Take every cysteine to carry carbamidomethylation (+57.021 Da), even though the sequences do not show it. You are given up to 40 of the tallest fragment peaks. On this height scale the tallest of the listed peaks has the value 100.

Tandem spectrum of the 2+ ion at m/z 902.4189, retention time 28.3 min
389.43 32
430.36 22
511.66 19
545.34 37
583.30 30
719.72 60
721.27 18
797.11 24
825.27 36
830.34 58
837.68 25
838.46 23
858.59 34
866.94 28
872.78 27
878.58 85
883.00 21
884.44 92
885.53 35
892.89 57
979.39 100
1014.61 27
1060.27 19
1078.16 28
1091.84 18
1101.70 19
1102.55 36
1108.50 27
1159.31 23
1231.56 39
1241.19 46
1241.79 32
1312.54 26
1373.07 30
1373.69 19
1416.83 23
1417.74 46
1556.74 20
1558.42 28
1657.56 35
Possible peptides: {"SGIYAAYVTGSDEDEVK": 0.99}
PTMs: none; Monoisotopic mass: 1802.8210 Da; Error: +1.2 ppm; Matched intensity: 35%; Cleavages seen: 9 of 16; Protein: Endo-1,4-beta-xylanase A (xynA1_1, A0A136WID8); Precursor neutral mass: 1802.823 Da; Order not fixed by the main ion series: I3-A5, G10-E15
What each peak is: {"825.27": "b8", "830.34": "y15++", "858.59": "y16++", "878.58": "y8", "979.39": "y9", "1060.27": "y10-H2O", "1078.16": "y10", "1241.19": "y11", "1312.54": "y12", "1558.42": "b15", "1657.56": "b16"}

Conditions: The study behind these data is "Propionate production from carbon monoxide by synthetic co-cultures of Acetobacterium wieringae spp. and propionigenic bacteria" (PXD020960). Species listed for the study: Acetobacterium wieringae and Anaerotignum neopropionicum DSM 3847. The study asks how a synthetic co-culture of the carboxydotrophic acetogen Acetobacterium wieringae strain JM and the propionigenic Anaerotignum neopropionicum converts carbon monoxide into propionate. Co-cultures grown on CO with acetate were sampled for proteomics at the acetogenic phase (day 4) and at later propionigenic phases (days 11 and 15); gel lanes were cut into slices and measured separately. Proteins were subjected to digestion with trypsin. The fragmentation method was CID, and the measurements were made on LTQ Orbitrap. Low-resolution MS/MS; allow 0.5 m/z on fragment masses.